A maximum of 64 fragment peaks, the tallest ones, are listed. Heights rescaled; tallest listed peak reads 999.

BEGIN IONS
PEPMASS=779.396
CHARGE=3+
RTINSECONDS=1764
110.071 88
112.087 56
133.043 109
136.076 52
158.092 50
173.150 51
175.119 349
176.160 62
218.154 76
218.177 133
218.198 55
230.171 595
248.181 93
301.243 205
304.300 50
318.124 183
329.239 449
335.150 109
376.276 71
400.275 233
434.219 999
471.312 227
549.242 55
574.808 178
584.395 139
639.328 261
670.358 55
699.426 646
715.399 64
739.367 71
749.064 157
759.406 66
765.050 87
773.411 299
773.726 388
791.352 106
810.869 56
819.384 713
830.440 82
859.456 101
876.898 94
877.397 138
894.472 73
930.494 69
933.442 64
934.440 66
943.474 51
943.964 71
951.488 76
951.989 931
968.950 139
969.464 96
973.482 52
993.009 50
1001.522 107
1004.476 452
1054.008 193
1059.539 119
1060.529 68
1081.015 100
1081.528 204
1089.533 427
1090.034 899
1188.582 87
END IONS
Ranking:
1. [TMT6plex]-VAALDC[Carbamidomethyl]AEEK[TMT6plex]NQDVC[Carbamidomethyl]R 0.99
Monoisotopic mass: 2335.1666 Da | Bond coverage: 15 of 15 | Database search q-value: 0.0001 | Residues whose order the peaks leave open: none
Annotation: 112.087 = immonium R-NH3 | 133.043 = immonium C(cam) | 158.092 = y1-NH3 | 175.119 = y1 | 230.171 = tag ion | 301.243 = a1 | 318.124 = y2-NH3 | 329.239 = b1 | 335.150 = y2 | 400.275 = b2 | 434.219 = y3 | 471.312 = b3 | 549.242 = y4 | 574.808 = y7^2+ | 584.395 = b4 | 639.328 = y8^2+ | 699.426 = b5 | 715.399 = internal K[TMT6plex]NQD | 739.367 = y10^2+ | 773.726 = prec-NH3^3+ | 791.352 = y6 | 810.869 = y11-NH3^2+ | 819.384 = y11^2+ | 830.440 = b11^2+ | 859.456 = b6 | 876.898 = y12^2+ | 877.397 = y12^2+ isotope | 894.472 = b12^2+ | 930.494 = b7 | 933.442 = y13^2+ | 943.474 = b13-NH3^2+ | 951.989 = b13^2+ | 968.950 = y14^2+ | 993.009 = b14-NH3^2+ | 1001.522 = b14^2+ | 1004.476 = y15^2+ | 1059.539 = b8 | 1081.528 = b15^2+ | 1188.582 = b9

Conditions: The sample originates from Rattus norvegicus. Experimental condition: material: adenohypophysis; multiplexed conditions: negative control and GnRH (gonadorelin) treated. Proteolysis: trypsin. MS instrument: Q Exactive HF | fragmentation: HCD.